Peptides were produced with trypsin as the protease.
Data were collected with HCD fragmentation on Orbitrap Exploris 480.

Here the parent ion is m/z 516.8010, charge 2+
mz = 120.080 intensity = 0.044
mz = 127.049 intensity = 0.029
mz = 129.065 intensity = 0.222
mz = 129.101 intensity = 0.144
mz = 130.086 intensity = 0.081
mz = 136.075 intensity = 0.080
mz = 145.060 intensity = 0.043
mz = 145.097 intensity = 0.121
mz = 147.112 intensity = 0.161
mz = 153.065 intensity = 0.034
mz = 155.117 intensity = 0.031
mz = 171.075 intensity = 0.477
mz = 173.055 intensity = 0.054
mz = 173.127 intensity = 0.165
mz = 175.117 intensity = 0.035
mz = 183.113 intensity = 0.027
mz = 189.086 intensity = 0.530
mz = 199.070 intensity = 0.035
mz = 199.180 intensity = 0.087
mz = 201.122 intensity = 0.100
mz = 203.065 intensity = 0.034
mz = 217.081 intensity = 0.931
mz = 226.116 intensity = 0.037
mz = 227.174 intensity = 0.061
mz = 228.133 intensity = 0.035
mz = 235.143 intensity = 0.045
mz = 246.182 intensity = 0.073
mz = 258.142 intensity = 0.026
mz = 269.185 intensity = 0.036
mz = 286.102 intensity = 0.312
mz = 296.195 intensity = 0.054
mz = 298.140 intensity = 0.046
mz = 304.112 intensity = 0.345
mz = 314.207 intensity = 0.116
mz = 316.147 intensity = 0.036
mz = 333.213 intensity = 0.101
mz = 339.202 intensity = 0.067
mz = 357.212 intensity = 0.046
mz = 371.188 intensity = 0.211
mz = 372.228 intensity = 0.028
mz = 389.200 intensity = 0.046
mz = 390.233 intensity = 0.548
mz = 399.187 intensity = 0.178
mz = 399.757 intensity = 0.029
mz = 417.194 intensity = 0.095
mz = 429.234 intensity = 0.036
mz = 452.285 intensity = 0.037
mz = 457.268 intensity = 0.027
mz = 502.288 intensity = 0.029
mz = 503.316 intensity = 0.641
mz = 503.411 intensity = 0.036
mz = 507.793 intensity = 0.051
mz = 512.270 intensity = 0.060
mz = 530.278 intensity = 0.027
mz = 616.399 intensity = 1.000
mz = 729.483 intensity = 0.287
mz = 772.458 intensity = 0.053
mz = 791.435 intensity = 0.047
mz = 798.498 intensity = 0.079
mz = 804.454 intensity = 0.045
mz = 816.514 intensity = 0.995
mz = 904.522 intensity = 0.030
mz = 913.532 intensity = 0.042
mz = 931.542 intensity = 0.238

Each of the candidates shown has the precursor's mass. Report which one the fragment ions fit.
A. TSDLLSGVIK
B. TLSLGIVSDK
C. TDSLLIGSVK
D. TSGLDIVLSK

Selected: C, TDSLLIGSVK. b and y ions matched: 9 for A, 2 for B, 13 for C and 3 for D.

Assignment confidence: 99%
Identified fragments: 127.049 int GS-H2O, 129.101 y1-H2O, 130.086 y1-NH3, 145.060 int GS, 147.112 y1, 173.127 int SL-CO, 183.113 int SL-H2O, 189.086 a2, 199.070 b2-H2O, 199.180 int LL-CO, 201.122 int SL, 203.065 int DS, 217.081 b2, 227.174 int LL, 246.182 y2, 258.142 int IGS, 286.102 b3-H2O, 296.195 int SLL-H2O, 298.140 int DSL-H2O, 304.112 b3, 314.207 int SLL, 316.147 int DSL, 333.213 y3, 357.212 int IGSV, 389.200 a4, 390.233 y4, 399.187 b4-H2O, 399.757 y8-H2O^2+, 417.194 b4, 429.234 int DSLL, 457.268 y9-H2O^2+, 502.288 a5, 503.316 y5, 507.793 parent-H2O^2+, 512.270 b5-H2O, 530.278 b5, 616.399 y6, 729.483 y7, 798.498 y8-H2O, 816.514 y8, 913.532 y9-H2O, 931.542 y9